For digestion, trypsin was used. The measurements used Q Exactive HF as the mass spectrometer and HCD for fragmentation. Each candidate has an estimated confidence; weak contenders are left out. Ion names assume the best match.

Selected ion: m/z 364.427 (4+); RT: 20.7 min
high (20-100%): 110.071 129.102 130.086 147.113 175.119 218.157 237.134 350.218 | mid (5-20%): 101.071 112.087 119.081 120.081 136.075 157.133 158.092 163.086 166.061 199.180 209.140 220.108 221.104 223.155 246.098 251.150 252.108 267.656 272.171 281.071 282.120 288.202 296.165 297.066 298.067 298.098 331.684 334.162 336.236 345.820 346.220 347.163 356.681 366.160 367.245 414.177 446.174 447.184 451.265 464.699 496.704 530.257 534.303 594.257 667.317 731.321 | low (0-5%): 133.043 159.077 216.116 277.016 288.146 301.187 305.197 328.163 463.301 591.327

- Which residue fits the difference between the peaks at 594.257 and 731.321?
  Gap of 137.064 observed, consistent with residue mass 137.059 for histidine (H).

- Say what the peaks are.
  147.113,y1
594.257,y5
731.321,y6
366.160,y6^2
446.174,y7^2
496.704,y8^2
237.134,b2
350.218,b3
463.301,b4
129.102,y1-18
130.086,y1-17
301.187,y3-64
530.257,y5-64
667.317,y6-64
334.162,y6-64^2
414.177,y7-64^2
464.699,y8-64^2
209.140,a2
110.071,imm H
133.043,imm C(cam)

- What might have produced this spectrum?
  VHLITC(+57.02)HNDM(+15.99)AK - 99%

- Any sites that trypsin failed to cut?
  None present.

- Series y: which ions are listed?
  y1, y5, y6, y7 and y8.

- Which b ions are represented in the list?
  b2, b3 and b4.